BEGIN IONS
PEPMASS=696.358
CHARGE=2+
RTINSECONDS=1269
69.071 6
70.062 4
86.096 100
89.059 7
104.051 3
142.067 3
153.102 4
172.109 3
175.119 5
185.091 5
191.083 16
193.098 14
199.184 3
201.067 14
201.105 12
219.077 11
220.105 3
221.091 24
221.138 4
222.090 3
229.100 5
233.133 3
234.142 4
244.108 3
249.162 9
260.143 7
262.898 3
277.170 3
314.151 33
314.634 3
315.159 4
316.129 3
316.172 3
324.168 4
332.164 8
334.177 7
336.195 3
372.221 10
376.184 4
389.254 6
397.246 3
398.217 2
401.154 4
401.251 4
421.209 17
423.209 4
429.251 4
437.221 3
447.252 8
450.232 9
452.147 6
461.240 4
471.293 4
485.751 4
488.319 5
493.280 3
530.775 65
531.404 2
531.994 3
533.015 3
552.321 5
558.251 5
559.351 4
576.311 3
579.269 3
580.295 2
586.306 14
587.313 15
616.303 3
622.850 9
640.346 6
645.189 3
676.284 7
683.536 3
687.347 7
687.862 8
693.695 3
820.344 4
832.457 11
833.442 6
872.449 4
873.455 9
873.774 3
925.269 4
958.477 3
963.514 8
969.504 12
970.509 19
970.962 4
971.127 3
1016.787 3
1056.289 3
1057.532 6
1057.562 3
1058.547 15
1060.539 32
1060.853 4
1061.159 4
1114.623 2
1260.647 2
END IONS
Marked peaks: 86.096 Imm-L/I, 104.051 Imm-M, 175.119 y1+, 191.083 a2+, 201.067 b2-H2O+, 201.105 int. PM-CO, 219.077 b2+, 229.100 int. PM, 314.151 b3-H2O+, 332.164 b3+, 372.221 y3-NH3+, 389.254 y3+, 471.293 y4-NH3+, 488.319 y4+, 530.775 y10++, 559.351 y5+, 587.313 y11++, 687.347 precursor-H2O++, 832.457 y8+, 1060.539 y10+, 1260.647 y12+
Rank 1: MSIPMDGTAVITR, 99%
Elemental formula: C58H102N16O19S2
Intensity explained: 46%
Bonds covered: 8 of 12
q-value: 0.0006
Protein's organism: Equus caballus
Measured neutral mass: 1390.701 Da
Order not shown by the fragments: P4-M5, D6-T8, I11-T12

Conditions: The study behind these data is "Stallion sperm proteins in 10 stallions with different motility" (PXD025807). Material from Equus caballus was analysed. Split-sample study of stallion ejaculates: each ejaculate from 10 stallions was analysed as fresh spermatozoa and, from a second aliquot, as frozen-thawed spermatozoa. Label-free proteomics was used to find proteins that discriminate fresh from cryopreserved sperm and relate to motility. Proteins were proteolysed with trypsin. Fragmentation technique: CID.